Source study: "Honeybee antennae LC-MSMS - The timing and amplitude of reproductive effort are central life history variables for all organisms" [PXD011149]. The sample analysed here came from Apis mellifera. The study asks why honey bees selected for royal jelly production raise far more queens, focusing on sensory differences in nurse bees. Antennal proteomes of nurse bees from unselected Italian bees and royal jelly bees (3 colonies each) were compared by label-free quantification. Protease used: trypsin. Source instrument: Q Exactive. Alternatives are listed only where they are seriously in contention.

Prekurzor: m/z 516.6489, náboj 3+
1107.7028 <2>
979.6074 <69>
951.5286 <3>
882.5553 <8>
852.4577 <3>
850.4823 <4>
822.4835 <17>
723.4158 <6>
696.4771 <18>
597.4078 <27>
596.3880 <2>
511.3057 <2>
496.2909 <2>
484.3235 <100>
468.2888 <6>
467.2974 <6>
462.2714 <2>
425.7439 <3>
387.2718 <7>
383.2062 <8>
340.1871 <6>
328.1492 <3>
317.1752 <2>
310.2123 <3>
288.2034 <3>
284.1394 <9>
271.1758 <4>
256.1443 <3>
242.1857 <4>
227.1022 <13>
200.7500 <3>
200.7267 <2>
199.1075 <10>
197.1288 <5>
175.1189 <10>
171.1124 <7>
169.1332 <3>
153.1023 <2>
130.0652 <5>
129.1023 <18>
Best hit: TPELKPWVLPVIR
Chance of being right: 99%
Modifications: none | Formula: C75H122N18O17 | Calculated mass: 1546.9235 Da | Precursor error: +0.9 ppm | Share of listed intensity explained: 82% | Cleavages seen: 11 of 12 | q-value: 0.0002 | From protein: Aspartate aminotransferase (LOC727622, A0A7M7MV57) | Taxon: Apis mellifera | Residues the ladder does not order: T1-P2
Peak identities: y4 at 484.3235, y8 at 979.6074, y5 at 597.4078, y6 at 696.4771, internal PE at 227.1022, b2 at 199.1075, y1 at 175.1189, internal PW at 284.1394, y7 at 882.5553, internal PWV at 383.2062, a2 at 171.1124, y3 at 387.2718, y4-NH3 at 467.2974, internal PEL at 340.1871, internal PV at 197.1288, internal LK at 242.1857, y2-NH3 at 271.1758, internal PW-CO at 256.1443, y2 at 288.2034, b3 at 328.1492, internal PV-CO at 169.1332, b7 at 852.4577, internal VLP at 310.2123, b8 at 951.5286, internal PWVL at 496.2909, internal KPWV at 511.3057, y9 at 1107.7028